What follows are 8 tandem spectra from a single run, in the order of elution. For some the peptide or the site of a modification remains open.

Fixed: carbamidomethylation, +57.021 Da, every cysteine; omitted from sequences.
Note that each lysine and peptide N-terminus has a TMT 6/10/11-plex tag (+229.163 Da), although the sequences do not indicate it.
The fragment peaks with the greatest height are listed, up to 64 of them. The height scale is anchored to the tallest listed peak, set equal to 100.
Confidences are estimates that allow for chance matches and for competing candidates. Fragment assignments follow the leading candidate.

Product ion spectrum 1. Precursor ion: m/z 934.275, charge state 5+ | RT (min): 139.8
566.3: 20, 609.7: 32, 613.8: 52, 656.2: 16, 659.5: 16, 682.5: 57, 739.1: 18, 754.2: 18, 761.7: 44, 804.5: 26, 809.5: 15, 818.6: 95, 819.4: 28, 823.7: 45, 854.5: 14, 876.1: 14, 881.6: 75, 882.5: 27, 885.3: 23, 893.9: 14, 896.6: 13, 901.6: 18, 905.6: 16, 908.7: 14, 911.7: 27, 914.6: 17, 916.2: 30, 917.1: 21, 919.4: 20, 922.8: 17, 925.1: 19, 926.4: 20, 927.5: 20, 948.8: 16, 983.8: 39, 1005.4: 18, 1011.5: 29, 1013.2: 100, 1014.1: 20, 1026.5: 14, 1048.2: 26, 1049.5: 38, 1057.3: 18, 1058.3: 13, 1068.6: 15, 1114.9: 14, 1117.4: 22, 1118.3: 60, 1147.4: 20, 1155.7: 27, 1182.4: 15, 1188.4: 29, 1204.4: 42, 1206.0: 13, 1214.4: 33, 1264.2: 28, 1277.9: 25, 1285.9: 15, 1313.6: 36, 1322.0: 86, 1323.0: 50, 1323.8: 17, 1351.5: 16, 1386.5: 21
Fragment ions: 609.7 (b9²⁺), 659.5 (y4 or b10²⁺), 682.5 (y10²⁺), 739.1 (y11²⁺), 761.7 (b12²⁺), 804.5 (y12²⁺), 818.6 (b13²⁺), 881.6 (y22³⁺ or b6-H2O), 983.8 (y16²⁺), 1011.5 (y25³⁺), 1013.2 (b16²⁺), 1049.5 (y26³⁺), 1117.4 (y28³⁺), 1188.4 (y19²⁺), 1204.4 (b20²⁺), 1277.9 (b21²⁺), 1322.0 (y22²⁺), 1351.5 (b22²⁺), 1386.5 (y23²⁺)
Ranked matches:
#1 RLQSGQFGDVGFNPYEPAVDFFSGDVMIHPVTNRPADK selected as M+1 | 60%
#2 RLQSGQFGDVGFN(+0.98)PYEPAVDFFSGDVMIHPVTNRPADK | 15%
Neutral mass: 4666.339 Da (M+1 peak)

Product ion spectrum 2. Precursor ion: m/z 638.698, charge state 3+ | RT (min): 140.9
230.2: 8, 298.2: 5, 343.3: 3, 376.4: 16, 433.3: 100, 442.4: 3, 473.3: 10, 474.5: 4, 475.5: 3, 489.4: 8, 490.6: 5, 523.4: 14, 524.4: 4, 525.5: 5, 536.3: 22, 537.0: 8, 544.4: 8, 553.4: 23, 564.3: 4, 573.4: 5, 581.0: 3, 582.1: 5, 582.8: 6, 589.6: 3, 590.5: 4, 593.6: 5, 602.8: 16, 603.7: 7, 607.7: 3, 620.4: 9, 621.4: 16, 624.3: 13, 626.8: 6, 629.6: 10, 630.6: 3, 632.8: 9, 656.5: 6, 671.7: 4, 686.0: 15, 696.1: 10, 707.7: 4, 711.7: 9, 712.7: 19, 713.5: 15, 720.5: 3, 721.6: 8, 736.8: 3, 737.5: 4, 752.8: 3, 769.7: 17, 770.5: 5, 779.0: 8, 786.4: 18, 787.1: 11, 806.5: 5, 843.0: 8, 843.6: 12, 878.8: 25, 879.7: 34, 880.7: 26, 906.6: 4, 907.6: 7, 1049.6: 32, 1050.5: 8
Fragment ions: 343.3 (b1), 376.4 (y1), 433.3 (y6²⁺), 442.4 (b2), 473.3 (y2), 474.5 (y2 M+1), 525.5 (b7²⁺), 544.4 (y3), 573.4 (b3), 632.8 (precursor-H2O³⁺), 686.0 (b10²⁺), 720.5 (b4), 721.6 (b11²⁺), 736.8 (y11²⁺), 786.4 (y12²⁺), 1049.6 (b7), 1050.5 (b7 M+1)
Ranked matches:
#1 IVMFTIDIGEAPK + a sodium ion in place of a proton (+21.982 Da) (site open) | 90%
Protein's organism: Homo sapiens
Neutral mass: 1913.072 Da

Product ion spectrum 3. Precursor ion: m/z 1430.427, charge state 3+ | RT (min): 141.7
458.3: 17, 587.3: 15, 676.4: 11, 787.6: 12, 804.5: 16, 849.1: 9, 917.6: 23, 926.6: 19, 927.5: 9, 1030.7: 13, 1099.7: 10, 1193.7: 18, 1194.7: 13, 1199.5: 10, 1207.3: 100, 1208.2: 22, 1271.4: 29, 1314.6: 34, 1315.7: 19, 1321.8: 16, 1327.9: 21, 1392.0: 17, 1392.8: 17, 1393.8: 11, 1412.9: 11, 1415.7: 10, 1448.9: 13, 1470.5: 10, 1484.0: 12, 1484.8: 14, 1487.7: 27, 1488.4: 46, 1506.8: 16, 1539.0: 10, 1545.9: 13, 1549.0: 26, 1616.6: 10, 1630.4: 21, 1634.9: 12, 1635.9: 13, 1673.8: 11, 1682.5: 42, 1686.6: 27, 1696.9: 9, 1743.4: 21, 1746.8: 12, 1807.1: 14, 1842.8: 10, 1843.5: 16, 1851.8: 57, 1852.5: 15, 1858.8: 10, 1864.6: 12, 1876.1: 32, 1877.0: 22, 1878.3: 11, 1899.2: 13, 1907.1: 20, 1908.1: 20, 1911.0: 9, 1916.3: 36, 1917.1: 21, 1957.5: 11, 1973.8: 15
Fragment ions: 458.3 (b2), 587.3 (b3), 676.4 (y4), 804.5 (y5), 849.1 (b13²⁺), 917.6 (y6), 926.6 (b6), 927.5 (b6 M+1), 1030.7 (y7), 1193.7 (y8), 1194.7 (y8 M+1), 1199.5 (b9), 1207.3 (b20²⁺), 1271.4 (b21²⁺), 1314.6 (b10), 1315.7 (b10 M+1), 1321.8 (y9), 1327.9 (b22²⁺), 1392.8 (y10), 1393.8 (y10 M+1), 1484.8 (b25²⁺), 1488.4 (y24²⁺), 1506.8 (y11), 1545.9 (y25²⁺), 1549.0 (b26²⁺), 1630.4 (b27²⁺), 1635.9 (y12), 1682.5 (y28²⁺), 1696.9 (b13), 1743.4 (b29²⁺), 1746.8 (y29²⁺), 1851.8 (y31²⁺), 1864.6 (b31²⁺), 1899.2 (b32-H2O²⁺), 1911.0 (b15), 1916.3 (y32²⁺), 1957.5 (b33²⁺)
Ranked matches:
#1 IDEPLEGSEDRIITITGTQDQIQ(+0.98)NAQYLLQNSVK | 30%
#2 IDEPLEGSEDRIITITGTQDQ(+0.98)IQNAQYLLQNSVK | 25%
#3 IDEPLEGSEDRIITITGTQ(+0.98)DQIQNAQYLLQNSVK | 25%
#4 IDEPLEGSEDRIITITGTQDQIQN(+0.98)AQYLLQNSVK | 10%
Protein's organism: Homo sapiens
Neutral mass: 4288.259 Da

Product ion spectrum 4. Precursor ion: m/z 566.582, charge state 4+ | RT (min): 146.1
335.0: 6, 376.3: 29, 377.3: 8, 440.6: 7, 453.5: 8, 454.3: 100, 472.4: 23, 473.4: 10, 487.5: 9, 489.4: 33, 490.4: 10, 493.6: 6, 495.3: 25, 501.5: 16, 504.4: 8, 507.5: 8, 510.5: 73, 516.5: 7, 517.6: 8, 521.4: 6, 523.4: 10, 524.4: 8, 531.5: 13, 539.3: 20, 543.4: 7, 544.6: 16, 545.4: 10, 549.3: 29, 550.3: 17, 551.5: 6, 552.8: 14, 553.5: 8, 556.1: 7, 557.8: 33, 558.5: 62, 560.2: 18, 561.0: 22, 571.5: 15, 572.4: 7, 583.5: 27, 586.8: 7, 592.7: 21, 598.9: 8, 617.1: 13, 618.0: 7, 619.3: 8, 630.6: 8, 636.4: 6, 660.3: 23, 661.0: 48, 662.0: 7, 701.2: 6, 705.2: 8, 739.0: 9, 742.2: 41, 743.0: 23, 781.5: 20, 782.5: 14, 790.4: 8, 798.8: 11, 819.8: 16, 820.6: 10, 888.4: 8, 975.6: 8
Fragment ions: 376.3 (y1), 377.3 (y1 M+1), 454.3 (b2-H2O), 472.4 (b2), 473.4 (b2 M+1), 489.4 (y2), 490.4 (y2 M+1), 507.5 (b7-H2O²⁺), 516.5 (b7²⁺), 543.4 (a3), 553.5 (b3-H2O), 571.5 (b3), 572.4 (b3 M+1), 617.1 (y8²⁺), 660.3 (y9²⁺), 705.2 (b10²⁺), 742.2 (y10²⁺), 781.5 (b5), 798.8 (y11²⁺), 819.8 (b12²⁺)
Ranked matches:
#1 IEVPLYSLLEQTHLK with a sodium ion in place of a proton (+21.982 Da); the site is not settled | 90%
Protein's organism: Homo sapiens
Neutral mass: 2262.299 Da

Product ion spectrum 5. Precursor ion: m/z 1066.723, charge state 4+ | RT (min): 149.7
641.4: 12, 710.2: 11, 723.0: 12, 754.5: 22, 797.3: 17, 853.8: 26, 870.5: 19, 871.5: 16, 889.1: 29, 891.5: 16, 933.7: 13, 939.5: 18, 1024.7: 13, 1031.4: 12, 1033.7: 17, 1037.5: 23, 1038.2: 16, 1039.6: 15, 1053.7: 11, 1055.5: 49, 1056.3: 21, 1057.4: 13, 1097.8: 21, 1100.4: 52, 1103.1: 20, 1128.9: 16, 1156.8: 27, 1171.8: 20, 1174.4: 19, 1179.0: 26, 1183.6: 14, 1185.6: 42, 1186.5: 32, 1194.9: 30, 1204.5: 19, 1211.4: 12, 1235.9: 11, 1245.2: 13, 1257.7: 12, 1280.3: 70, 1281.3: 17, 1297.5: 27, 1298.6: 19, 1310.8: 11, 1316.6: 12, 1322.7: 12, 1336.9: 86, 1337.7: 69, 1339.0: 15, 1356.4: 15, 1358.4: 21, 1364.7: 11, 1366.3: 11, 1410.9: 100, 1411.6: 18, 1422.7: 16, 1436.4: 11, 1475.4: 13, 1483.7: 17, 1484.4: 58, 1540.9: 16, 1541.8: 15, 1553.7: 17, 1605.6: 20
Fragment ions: 641.4 (b4), 710.2 (y6), 723.0 (y12²⁺), 754.5 (b5), 797.3 (y20³⁺), 870.5 (y7), 1037.5 (y9-H2O), 1055.5 (y9), 1056.3 (y9 M+1), 1103.1 (b18²⁺), 1171.8 (b19²⁺), 1183.6 (y10), 1194.9 (y20²⁺), 1280.3 (y22²⁺), 1297.5 (y11), 1298.6 (y11 M+1), 1336.9 (b22²⁺), 1410.9 (b23²⁺), 1475.4 (b24-H2O²⁺), 1484.4 (b24²⁺), 1553.7 (y26²⁺), 1605.6 (b26²⁺)
Ranked matches:
#1 SPNIIMSDADMDWAVEQ(+0.98)AHFALFFNQGQCCCAGSR | 65%
#2 SPNIIMSDADMDWAVEQAHFALFFNQGQCCCAGSR selected as M+1 | 15%
Neutral mass: 4262.863 Da

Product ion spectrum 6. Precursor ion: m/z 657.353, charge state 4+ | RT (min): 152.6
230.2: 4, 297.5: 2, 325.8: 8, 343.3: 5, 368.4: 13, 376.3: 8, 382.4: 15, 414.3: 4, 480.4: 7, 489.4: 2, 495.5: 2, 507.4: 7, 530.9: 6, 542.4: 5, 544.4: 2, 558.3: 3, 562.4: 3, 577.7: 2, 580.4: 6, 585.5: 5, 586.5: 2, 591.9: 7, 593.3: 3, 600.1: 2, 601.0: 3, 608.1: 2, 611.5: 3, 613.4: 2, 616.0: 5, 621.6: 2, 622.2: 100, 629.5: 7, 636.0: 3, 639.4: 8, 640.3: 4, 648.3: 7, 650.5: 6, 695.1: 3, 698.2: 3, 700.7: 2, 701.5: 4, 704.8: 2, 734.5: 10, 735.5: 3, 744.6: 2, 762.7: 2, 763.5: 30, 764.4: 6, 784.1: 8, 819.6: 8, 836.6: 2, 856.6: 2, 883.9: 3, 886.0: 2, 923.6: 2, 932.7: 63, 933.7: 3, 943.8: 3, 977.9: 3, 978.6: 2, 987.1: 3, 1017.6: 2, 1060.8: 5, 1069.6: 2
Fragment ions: 325.8 (b4²⁺), 343.3 (b1), 376.3 (y1), 382.4 (b5²⁺), 480.4 (b2), 489.4 (y2-H2O), 507.4 (y2), 530.9 (b8²⁺), 580.4 (b9²⁺), 650.5 (b4), 734.5 (y10²⁺), 763.5 (b5), 764.4 (b5 M+1), 784.1 (y11²⁺), 819.6 (y12²⁺), 932.7 (y14²⁺), 943.8 (b15²⁺), 987.1 (b16²⁺)
Ranked matches:
#1 LHLGIPEAVFVEDVDSFMK with a sodium ion in place of a proton (+21.982 Da); the site is not settled | 90%
Protein's organism: Homo sapiens
Neutral mass: 2625.383 Da

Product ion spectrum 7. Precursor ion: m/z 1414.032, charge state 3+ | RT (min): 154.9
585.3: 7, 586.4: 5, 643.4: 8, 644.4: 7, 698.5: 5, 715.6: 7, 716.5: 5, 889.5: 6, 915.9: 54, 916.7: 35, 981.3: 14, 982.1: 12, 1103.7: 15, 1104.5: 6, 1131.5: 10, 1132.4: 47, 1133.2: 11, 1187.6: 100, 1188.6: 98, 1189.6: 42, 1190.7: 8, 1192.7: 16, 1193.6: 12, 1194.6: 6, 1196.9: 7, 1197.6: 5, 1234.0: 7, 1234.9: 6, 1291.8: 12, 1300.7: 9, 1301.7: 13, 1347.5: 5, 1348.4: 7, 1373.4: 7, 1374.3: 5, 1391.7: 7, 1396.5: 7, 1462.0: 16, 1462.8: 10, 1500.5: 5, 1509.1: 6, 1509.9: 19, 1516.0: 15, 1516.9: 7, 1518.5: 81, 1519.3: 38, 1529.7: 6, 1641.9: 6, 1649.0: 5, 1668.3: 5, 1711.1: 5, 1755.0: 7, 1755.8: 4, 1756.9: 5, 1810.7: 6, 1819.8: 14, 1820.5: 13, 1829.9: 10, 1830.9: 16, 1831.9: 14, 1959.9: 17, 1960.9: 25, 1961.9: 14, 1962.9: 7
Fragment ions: 585.3 (y5), 698.5 (y6), 715.6 (b5), 889.5 (b7), 915.9 (y16²⁺), 1188.6 (y10), 1189.6 (y10 M+1), 1192.7 (b10), 1193.6 (b10 M+1), 1301.7 (y11), 1529.7 (y13), 1830.9 (y16), 1831.9 (y16 M+1), 1959.9 (b17), 1960.9 (y17-NH3), 1961.9 (y17-NH3 M+1)
Ranked matches:
#1 TLSAISSSTDPTSYDGFGPFM(+15.99)PGFDIIPYN(+0.98)DLPALER selected as M+2 | 50%
#2 TLSAISSSTDPTSYDGFGPFM(+15.99)PGFDIIPYNDLPALER selected as M+3 | 40%
Protein's organism: Homo sapiens
Neutral mass: 4239.074 Da (M+2 peak)

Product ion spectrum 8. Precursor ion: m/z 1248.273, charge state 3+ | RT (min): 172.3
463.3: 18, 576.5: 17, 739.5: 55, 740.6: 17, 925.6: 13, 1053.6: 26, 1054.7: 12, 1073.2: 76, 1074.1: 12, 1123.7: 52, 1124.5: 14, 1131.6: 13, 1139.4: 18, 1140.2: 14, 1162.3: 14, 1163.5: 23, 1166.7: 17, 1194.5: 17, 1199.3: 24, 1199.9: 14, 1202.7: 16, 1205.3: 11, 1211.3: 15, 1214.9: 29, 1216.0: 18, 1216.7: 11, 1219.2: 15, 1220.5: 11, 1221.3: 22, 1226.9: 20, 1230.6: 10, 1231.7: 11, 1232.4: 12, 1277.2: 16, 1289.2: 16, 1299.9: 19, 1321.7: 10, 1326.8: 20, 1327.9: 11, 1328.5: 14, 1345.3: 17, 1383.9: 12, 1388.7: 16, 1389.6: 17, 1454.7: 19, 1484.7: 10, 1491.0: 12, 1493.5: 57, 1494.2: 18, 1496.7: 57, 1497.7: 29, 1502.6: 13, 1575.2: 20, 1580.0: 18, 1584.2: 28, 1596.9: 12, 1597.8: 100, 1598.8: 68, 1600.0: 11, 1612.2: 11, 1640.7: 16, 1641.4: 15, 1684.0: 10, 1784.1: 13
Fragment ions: 463.3 (y2), 576.5 (y3), 739.5 (y4), 740.6 (y4 M+1), 925.6 (y6), 1053.6 (y7), 1054.7 (y7 M+1), 1073.2 (y16²⁺), 1123.7 (y17²⁺), 1139.4 (b8), 1166.7 (y8), 1326.8 (y9), 1327.9 (y9 M+1), 1345.3 (b21²⁺), 1454.7 (y10), 1493.5 (b24-H2O²⁺), 1496.7 (b11), 1497.7 (b11 M+1), 1597.8 (b12), 1598.8 (b12 M+1), 1684.0 (b27²⁺)
Ranked matches:
#1 AMFESQSEDELTPFDMSIQCIQSVYISK selected as M+1 | 65%
#2 AMFESQ(+0.98)SEDELTPFDMSIQCIQSVYISK | 10%
Neutral mass: 3741.797 Da (M+1 peak)

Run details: Sample species: Homo sapiens. The digesting enzyme was trypsin. Mass spectrometer: Orbitrap Fusion Lumos. Fragmentation method: CID. MS2 resolution: low (0.5 m/z tolerance).